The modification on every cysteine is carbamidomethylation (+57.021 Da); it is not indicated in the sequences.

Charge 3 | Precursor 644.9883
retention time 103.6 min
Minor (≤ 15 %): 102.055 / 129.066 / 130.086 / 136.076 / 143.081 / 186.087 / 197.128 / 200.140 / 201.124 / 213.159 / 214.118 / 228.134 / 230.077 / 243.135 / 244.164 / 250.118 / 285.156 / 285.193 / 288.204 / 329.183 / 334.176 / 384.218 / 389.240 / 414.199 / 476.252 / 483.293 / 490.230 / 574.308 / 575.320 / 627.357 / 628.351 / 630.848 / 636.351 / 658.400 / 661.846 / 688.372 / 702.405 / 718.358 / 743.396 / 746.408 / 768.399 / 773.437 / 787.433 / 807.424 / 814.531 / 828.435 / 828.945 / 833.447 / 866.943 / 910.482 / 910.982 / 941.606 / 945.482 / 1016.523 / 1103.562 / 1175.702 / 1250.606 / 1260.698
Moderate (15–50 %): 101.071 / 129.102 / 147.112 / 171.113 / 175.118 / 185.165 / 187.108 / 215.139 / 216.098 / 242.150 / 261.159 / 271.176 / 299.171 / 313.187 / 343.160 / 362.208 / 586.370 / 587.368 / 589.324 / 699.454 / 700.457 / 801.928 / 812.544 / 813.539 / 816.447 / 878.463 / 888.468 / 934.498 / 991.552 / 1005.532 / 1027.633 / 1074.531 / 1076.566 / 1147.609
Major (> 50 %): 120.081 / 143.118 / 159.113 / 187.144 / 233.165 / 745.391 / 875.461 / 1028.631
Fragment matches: {"Imm-Q": 101.071, "Imm-E": 102.055, "y1-H2O": 129.102, "y1-NH3": 130.086, "a2": 143.118, "y1": 147.112, "b2": 171.113, "b3": 242.150, "a4": 285.193, "b4": 313.187, "b5": 384.218, "y3": 389.240, "b6": 483.293, "y5": 589.324, "y6": 702.405, "y7": 773.437, "y8": 888.468, "y9": 1016.523, "y10": 1103.562, "y11": 1250.606}
Best match: AVAAAVAEM[+15.9949]SQDAIAELEK
Confidence: 99%
Close rivals: none found
Modified residues: oxidation on M9 | Elemental formula: C81H137N21O31S | Calculated mass: 1931.9510 Da | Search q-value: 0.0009 | Protein: Isoleucine--tRNA ligase (ileS, A0AAQ0RUA5) | Protein's organism: Bacteroides intestinalis | Observed mass: 1931.943 Da
Probably co-isolated: IFSQLIGQLIR (2+), giving y1 175.118, b2 261.159, y2 288.204, b4 476.252, y5 586.370, y6 699.454, y9 1027.633

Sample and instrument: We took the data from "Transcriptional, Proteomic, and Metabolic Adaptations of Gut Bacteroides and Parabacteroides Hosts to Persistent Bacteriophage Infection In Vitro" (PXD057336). Protein cleavage by trypsin. Fragment spectra were generated by HCD and measured on Orbitrap Exploris 480.